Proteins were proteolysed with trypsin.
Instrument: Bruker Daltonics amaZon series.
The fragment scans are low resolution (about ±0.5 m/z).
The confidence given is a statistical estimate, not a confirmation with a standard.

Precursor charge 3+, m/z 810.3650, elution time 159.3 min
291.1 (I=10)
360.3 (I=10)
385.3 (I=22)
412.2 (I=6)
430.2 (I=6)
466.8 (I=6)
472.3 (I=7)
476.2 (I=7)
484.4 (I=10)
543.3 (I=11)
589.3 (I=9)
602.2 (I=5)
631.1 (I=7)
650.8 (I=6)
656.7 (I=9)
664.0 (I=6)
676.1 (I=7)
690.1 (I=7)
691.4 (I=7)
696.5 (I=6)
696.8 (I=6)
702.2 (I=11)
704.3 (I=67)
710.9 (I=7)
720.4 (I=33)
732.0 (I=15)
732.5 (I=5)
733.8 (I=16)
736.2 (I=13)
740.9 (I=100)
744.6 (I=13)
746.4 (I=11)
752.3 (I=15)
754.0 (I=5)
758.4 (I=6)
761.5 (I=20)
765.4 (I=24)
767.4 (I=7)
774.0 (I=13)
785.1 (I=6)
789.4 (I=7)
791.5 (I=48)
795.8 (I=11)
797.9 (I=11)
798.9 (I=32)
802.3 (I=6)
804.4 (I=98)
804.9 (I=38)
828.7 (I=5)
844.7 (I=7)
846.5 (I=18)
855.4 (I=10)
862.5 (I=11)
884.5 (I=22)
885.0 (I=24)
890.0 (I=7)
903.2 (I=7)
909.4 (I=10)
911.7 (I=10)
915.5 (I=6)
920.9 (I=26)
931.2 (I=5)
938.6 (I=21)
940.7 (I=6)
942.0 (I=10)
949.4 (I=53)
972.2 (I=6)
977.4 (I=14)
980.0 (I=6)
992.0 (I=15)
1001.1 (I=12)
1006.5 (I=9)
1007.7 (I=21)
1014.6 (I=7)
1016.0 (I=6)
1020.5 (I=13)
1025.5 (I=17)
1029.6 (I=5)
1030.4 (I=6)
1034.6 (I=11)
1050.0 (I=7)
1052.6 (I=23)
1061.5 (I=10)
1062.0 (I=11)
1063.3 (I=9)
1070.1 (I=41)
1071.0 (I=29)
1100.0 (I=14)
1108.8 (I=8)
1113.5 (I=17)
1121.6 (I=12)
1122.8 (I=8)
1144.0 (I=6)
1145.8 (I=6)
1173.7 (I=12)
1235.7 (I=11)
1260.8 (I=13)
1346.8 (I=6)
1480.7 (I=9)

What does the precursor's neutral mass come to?
That works out to 2428.073 Da: (m/z − 1.00728) × 3.

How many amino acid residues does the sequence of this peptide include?
The peptide is 22 residues long.

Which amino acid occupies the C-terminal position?
It is lysine (K).

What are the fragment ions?
y3+ at 291.1 | y6+ at 589.3 | b12++ at 710.9 | y7+ at 720.4 | y14++ at 740.9 | b13++ at 746.4 | y8+ at 791.5 | precursor-H2O+++ at 804.4 | b15-H2O++ at 846.5 | b15++ at 855.4 | b16++ at 920.9 | y9+ at 938.6 | b8+ at 949.4 | b18-H2O++ at 1025.5 | b18++ at 1034.6 | b19++ at 1070.1 | b20++ at 1113.5 | y14+ at 1480.7

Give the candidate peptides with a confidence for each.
{"TNC[Carbamidomethyl]KEC[Carbamidomethyl]GVPTC[Carbamidomethyl]LAFAMNLASGK": 0.99}

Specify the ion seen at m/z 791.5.
Ion y8+ is the peak at m/z 791.5: the last 8 residues (AMNLASGK), charge 1+.